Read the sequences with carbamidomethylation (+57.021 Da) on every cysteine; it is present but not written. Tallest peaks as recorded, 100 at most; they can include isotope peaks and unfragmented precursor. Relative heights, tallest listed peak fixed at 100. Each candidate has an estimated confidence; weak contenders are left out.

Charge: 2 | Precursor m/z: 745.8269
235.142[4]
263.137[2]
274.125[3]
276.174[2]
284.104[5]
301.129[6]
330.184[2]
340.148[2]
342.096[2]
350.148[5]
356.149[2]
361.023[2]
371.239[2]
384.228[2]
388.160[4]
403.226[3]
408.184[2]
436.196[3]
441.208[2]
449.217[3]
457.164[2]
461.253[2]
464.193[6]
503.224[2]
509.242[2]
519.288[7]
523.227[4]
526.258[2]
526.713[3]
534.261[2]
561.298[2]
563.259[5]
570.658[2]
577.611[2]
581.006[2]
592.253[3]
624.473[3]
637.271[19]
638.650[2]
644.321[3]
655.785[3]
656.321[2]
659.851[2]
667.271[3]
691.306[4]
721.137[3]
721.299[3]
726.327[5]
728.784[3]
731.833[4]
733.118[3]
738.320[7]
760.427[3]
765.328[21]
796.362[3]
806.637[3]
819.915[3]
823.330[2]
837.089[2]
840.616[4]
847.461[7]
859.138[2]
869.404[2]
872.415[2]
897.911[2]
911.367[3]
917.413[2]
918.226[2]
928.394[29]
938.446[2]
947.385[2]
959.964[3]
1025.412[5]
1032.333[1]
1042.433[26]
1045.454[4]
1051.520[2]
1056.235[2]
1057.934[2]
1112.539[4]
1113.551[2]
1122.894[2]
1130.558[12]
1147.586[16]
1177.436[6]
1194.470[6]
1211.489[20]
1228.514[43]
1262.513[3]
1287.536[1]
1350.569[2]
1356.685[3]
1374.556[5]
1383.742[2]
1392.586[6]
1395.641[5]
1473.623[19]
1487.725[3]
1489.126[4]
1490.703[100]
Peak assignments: a2 (235.142), b2 (263.137), y3 (436.196), b3 (449.217), int YWN (464.193), y4 (523.227), b4 (563.259), int WNYQ (592.253), y5 (637.271), b5 (726.327), y6 (765.328), y7-NH3 (911.367), y7 (928.394), y8-NH3 (1025.412), y8 (1042.433), y9-NH3 (1211.489), y9 (1228.514), y10-NH3 (1374.556)
Sequences that fit:
1. VYWNYQNSTCR (firm, 99%)
Modified residues: only the fixed ones
Chemical formula: C65H91N19O20S
Mass error: -1.1 ppm
Backbone bonds with an ion: 7 of 10
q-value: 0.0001
Observed mass: 1489.639 Da
Peptide ends: one end was not made by the enzyme
Residues the ladder does not order: V1-Y2, T9-R11

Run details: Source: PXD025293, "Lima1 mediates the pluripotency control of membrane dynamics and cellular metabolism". The biological material was derived from Mus musculus. Sample details: treatment: proximity-dependent biotinylation of Lima1 interactors; extract: anti-biotin antibody enrichment of biotinylated peptides. The proteins had been digested by trypsin. Which instrument? timsTOF Pro. Fragment m/z values are singly charged equivalents where a charge could be assigned, and as recorded otherwise.